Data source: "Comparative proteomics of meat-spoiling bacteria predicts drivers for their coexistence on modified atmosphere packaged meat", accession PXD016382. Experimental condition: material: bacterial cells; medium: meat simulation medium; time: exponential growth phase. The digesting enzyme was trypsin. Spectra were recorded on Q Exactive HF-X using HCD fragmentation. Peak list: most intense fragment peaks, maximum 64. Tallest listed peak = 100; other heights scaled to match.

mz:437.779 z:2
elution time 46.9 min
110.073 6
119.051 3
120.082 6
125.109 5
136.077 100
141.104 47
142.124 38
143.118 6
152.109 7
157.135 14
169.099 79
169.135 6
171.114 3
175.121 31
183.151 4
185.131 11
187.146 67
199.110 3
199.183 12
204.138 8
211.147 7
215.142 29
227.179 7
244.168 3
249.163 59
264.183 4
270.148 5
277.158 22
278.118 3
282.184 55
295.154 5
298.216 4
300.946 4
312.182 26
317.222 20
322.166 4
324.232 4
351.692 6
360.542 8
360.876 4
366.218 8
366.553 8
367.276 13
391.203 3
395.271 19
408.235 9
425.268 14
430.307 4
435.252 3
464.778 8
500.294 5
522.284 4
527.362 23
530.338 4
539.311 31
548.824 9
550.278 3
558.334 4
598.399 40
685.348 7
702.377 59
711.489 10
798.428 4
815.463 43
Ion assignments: {"204.138": "y2", "317.222": "y3", "430.307": "y4", "527.362": "y5", "264.183": "y5^2", "598.399": "y6", "711.489": "y7", "277.158": "b2", "558.334": "b5", "249.163": "a2", "530.338": "a5", "282.184": "LAP internal", "324.232": "PIL internal", "395.271": "LAPI internal", "136.077": "Imm-Y"}
Sequence: YLAPILGK
Est. probability: 99%
Calculated monoisotopic mass: 873.5324 Da | Backbone bonds with an ion: 6 of 7 | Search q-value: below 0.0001 | Observed mass: 873.543 Da
Likely also present: ITPALLYNIHR (3+), giving y1 175.121, b2 215.142, y2 312.182, y3 425.268, y4 539.311, y5 702.377, y6 815.463